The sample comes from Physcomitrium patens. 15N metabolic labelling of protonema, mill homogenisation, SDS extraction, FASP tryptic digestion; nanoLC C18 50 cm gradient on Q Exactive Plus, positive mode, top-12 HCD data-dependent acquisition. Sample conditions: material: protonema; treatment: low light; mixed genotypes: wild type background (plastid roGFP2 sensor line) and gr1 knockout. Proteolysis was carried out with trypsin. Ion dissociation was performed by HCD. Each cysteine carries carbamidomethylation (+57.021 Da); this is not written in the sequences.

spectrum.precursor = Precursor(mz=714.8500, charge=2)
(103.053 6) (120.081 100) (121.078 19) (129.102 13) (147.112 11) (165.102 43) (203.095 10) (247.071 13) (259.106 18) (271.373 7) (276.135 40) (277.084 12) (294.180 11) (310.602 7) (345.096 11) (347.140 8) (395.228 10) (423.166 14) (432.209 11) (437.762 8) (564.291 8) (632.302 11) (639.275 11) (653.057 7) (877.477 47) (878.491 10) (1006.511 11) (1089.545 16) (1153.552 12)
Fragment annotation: 147.112 -> y1, 294.180 -> y2, 395.228 -> y3, 877.477 -> y8, 1006.511 -> y9, 1153.552 -> y10, 276.135 -> b2, 423.166 -> b3, 129.102 -> y1-H2O, 632.302 -> y11-H2O^2, 259.106 -> b2-NH3, 277.084 -> int(M[Oxidation]E), 120.081 -> imm F
Proposed peptide: FQM[Oxidation]EPNTGITFK
Est. probability: 90%
Mods: oxidation on M3 | Mass error: +7.0 ppm | Share of listed intensity explained: 62% | Bond coverage: 6 of 11 | Source protein: AAA+ ATPase domain-containing protein (LOC112275748, A0A2K1IJD0) | Organism: Physcomitrium patens | Precursor neutral mass: 1427.685 Da